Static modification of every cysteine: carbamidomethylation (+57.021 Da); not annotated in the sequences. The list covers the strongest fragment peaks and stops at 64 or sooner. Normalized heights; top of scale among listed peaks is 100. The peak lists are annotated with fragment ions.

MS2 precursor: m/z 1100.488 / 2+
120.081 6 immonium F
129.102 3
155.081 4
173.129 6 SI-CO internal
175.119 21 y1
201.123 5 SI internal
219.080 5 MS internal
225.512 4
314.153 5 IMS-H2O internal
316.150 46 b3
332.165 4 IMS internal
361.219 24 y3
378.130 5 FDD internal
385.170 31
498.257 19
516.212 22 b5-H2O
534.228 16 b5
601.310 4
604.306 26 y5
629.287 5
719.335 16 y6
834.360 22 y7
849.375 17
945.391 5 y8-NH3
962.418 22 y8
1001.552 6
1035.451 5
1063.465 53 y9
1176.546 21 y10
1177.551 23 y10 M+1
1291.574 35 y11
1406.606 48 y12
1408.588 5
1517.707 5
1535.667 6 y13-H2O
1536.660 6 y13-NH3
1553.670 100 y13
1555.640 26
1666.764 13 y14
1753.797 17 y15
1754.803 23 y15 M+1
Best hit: SDIMSIFDDLTQDDQDSVR (99%)
Calculated mass: 2198.9638 Da; Backbone bonds with an ion: 14 of 18; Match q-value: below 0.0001; Source protein: Phosphatase PP2A regulatory subunit A/Splicing factor 3B subunit 1-like HEAT repeat domain-containing protein (LOC101259540, A0A3Q7GDK7); Species: Solanum lycopersicum; Residues the ladder does not order: S1-I3, Q15-D16, S17-V18

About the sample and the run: Origin (species): Solanum lycopersicum. Sample conditions: strain: Micro-Tom; material: stamens from 10 mm floral buds. Protease: trypsin. For these measurements the instrument was Q Exactive.